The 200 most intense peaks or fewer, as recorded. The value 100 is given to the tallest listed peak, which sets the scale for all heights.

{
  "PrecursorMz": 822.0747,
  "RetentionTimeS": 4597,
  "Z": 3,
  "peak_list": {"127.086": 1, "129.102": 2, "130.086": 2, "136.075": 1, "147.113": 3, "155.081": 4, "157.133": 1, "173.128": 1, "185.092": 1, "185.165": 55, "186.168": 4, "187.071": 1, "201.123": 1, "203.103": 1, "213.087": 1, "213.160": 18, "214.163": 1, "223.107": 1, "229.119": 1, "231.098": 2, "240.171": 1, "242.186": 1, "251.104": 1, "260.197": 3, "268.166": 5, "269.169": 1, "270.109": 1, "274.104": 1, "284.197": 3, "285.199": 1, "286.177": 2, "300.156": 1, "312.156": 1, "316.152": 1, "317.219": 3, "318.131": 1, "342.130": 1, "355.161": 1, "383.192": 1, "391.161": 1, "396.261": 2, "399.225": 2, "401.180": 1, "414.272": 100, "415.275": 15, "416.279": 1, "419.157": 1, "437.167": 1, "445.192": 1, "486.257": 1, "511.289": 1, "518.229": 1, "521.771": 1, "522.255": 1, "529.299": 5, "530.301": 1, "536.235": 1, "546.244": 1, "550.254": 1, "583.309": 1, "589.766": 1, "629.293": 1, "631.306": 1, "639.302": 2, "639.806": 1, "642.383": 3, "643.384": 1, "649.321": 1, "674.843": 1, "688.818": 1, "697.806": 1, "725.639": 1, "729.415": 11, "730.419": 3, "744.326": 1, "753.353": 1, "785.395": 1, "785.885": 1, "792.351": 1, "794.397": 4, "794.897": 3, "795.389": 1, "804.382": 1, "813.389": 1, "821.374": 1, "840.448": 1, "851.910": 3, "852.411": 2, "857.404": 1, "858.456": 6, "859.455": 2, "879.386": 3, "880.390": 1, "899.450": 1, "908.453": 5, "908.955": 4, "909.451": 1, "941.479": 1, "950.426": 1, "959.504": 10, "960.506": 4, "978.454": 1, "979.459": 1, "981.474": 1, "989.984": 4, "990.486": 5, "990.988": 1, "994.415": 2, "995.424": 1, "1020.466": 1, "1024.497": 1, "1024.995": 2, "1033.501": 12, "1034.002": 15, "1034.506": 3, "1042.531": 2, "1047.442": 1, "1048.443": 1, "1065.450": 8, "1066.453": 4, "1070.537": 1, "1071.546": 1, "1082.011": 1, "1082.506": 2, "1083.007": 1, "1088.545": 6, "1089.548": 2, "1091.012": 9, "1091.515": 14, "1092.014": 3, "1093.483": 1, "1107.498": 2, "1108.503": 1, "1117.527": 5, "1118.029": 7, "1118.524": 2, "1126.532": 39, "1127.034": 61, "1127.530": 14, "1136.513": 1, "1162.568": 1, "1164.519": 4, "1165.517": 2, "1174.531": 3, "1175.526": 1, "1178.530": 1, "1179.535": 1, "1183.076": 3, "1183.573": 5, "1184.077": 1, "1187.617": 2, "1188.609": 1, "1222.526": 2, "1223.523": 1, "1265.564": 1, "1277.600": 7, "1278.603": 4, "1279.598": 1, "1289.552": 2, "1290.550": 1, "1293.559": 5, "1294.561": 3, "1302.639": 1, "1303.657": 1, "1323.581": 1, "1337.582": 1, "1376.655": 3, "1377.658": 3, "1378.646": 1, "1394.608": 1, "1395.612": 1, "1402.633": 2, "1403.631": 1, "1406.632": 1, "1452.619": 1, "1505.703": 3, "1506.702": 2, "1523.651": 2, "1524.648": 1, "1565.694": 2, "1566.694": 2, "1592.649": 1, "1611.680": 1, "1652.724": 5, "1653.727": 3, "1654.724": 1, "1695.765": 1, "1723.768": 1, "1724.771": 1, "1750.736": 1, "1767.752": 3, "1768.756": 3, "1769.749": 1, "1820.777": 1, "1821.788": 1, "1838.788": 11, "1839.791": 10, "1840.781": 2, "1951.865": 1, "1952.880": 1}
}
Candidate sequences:
1) VIADSYLDREDVETESLDPGLK	firm
Molecular formula: C106H170N26O41; Calculated mass: 2463.2017 Da; Precursor error: +0.2 ppm; Bond coverage: 20 of 21; Source protein: DUF7880 domain-containing protein (KIW84_051205, A0A9D4WKL1); Neutral mass: 2463.202 Da; Residues the ladder does not order: R9-E10
Peak identities:
147.113 y1
260.197 y2
317.219 y3
414.272 y4
529.299 y5
642.383 y6
729.415 y7
858.456 y8
959.504 y9
1088.545 y10
1187.617 y11
1302.639 y12
794.397 y14++
851.910 y15++
908.453 y16++
989.984 y17++
1033.501 y18++
1091.012 y19++
1126.532 y20++
1183.076 y21++
213.160 b2
284.197 b3
399.225 b4
486.257 b5
649.321 b6
1162.568 b10
1277.600 b11
639.302 b11++
1505.703 b13
753.353 b13++
129.102 y1-H2O
130.086 y1-NH3
242.186 y2-H2O
396.261 y4-H2O
511.289 y5-H2O
840.448 y8-H2O
1070.537 y10-H2O
785.395 y14-H2O++
785.885 y14-NH3++
899.450 y16-H2O++
981.474 y17-NH3++
1024.497 y18-H2O++
1024.995 y18-NH3++
1082.011 y19-H2O++
1117.527 y20-H2O++
1118.029 y20-NH3++
631.306 b6-H2O
185.165 a2
127.086 internal PG-CO
155.081 internal PG
173.128 internal SL-CO
185.092 internal DP-CO
187.071 internal AD
201.123 internal SL
203.103 internal ET-CO
213.087 internal DP
223.107 internal SY-CO
229.119 internal LD
231.098 internal ET
251.104 internal SY
268.166 internal PGL
270.109 internal DPG
274.104 internal ADS
300.156 internal IAD
316.152 internal SLD
318.131 internal TES
383.192 internal LDPG
401.180 internal DRE
437.167 internal ADSY
445.192 internal DVET
136.075 immonium Y
186.168 a2 M+1
214.163 b2 M+1
269.169 internal PGL M+1
285.199 b3 M+1
415.275 y4 M+1
416.279 y4 M+2
530.301 y5 M+1
639.806 b11++ M+1
643.384 y6 M+1
730.419 y7 M+1
794.897 y14++ M+1
852.411 y15++ M+1
859.455 y8 M+1
908.955 y16++ M+1
909.451 y16++ M+2
960.506 y9 M+1
990.486 y17++ M+1
990.988 y17++ M+2
1034.002 y18++ M+1
1034.506 y18++ M+2
1071.546 y10-H2O M+1
1082.506 y19-H2O++ M+1
1083.007 y19-H2O++ M+2
1089.548 y10 M+1
1091.515 y19++ M+1
1092.014 y19++ M+2
1118.524 y20-NH3++ M+1
1127.034 y20++ M+1
1127.530 y20++ M+2
1183.573 y21++ M+1
1184.077 y21++ M+2
1278.603 b11 M+1
1279.598 b11 M+2
1506.702 b13 M+1

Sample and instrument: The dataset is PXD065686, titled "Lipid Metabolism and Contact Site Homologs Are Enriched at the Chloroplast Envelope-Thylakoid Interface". Taxon: Lathyrus oleraceus. The digesting enzyme was trypsin. Run on Orbitrap Eclipse.